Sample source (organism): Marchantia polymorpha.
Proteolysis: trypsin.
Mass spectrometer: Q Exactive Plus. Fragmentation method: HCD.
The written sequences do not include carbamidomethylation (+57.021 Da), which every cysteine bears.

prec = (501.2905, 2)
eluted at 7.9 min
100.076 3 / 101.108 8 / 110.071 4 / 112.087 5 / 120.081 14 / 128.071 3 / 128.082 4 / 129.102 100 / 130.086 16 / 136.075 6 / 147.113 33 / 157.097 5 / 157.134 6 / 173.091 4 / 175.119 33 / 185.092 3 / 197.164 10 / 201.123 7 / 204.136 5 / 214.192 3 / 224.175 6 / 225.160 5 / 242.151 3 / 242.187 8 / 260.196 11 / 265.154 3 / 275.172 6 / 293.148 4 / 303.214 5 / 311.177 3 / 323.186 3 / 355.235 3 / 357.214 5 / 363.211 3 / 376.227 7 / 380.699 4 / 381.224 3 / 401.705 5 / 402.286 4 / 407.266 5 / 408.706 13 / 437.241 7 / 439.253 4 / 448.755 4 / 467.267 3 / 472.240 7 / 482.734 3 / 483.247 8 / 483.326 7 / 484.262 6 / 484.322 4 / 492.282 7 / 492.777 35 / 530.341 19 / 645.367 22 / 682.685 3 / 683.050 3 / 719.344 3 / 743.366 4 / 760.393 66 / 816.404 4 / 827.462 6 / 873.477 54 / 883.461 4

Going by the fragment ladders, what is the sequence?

From precursor m/z 501.2905 and charge 2+, the neutral mass comes to 1000.566 Da.

From the C-terminus, the y series, with water plus one proton (19.018) as its origin:
y1 175.119: +156.101 = R
y2 303.214: +128.095 = K
y3 402.286: +99.072 = V
y4 530.341: +128.055 = Q
y5 645.367: +115.026 = D
y6 760.393: +115.026 = D
y7 873.477: +113.084 = L/I
Gap between the last y ion and the whole peptide (MH+): 128.10 = K

b series, read from the N-terminus, starting from a proton (1.007):
b2 242.187: +241.180 = a gap that fits K + L/I (order open)
b3 357.214: +115.027 = D
b4 472.240: +115.026 = D
b ion 827.462: +355.222 = an open gap
Difference between MH+ less water and the last b ion: 156.10 = R

The peptide matched here is KLDDQVKR; its mass is calculated as 1000.567 Da. The ladders do not distinguish L from I.

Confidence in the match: high
Annotation:
ion	m/z
y1	175.12
y2	303.21
y3	402.29
y4	530.34
y5	645.37
y5^2	323.19
y6	760.39
y6^2	380.70
y7	873.48
y7^2	437.24
b2	242.19
b3	357.21
b4	472.24
b7	827.46
y6-NH3	743.37
b2-H2O	224.18
b2-NH3	225.16
a1	101.11
a2	214.19
parent-H2O^2	492.28
parent-NH3^2	492.78
Imm-R-NH3	112.09